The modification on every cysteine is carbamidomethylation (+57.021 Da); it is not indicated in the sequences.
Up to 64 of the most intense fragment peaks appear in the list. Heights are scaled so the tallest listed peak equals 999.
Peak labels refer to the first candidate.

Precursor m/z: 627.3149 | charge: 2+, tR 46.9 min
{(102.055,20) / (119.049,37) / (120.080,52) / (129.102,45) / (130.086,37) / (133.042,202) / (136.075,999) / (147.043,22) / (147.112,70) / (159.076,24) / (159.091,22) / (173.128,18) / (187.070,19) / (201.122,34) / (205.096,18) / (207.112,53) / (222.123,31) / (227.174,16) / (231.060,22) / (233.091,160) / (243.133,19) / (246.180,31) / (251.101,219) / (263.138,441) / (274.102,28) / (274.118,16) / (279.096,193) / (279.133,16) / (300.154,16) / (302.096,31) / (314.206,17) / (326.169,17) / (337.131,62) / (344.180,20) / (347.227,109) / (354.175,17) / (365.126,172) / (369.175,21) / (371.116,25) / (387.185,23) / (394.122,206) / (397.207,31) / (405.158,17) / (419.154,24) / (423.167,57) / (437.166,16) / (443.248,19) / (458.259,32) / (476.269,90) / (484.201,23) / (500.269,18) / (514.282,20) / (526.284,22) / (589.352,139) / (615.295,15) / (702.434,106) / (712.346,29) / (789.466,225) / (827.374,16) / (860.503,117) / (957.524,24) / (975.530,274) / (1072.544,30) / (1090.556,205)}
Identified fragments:
102.055: E immonium
129.102: y1-H2O
130.086: y1-NH3
136.075: Y immonium
147.112: y1
159.076: int. AS
173.128: int. SL-CO
187.070: int. DA
201.122: int. SL
227.174: int. LL
231.060: int. DD
243.133: int. LE
246.180: y2
251.101: a2
274.102: int. DAS
279.096: b2
302.096: int. DDA
314.206: int. SLL
326.169: int. LET-H2O
344.180: int. LET
347.227: y3
387.185: int. DASL
394.122: b3
443.248: int. SLLE
458.259: y4-H2O
476.269: y4
589.352: y5
702.434: y6
789.466: y7
860.503: y8
957.524: y9-H2O
975.530: y9
1072.544: y10-H2O
1090.556: y10
Ranked matches: {"YDDASLLETVK": "99%"}
Explained intensity: 68%; Bonds covered: 10 of 10; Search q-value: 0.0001; Source protein: Protein LONG AFTER FAR-RED 3-like (LOC116297822, A0A6P8I2F3); Location: 346-356; Measured neutral mass: 1252.615 Da

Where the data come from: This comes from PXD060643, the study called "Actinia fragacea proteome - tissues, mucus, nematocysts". Species of origin: Actinia fragacea. Recorded for this sample: extract: SDT buffer protein extract, trypsin digest. Digestion was done with trypsin. How were the spectra acquired? On Q Exactive HF, using HCD.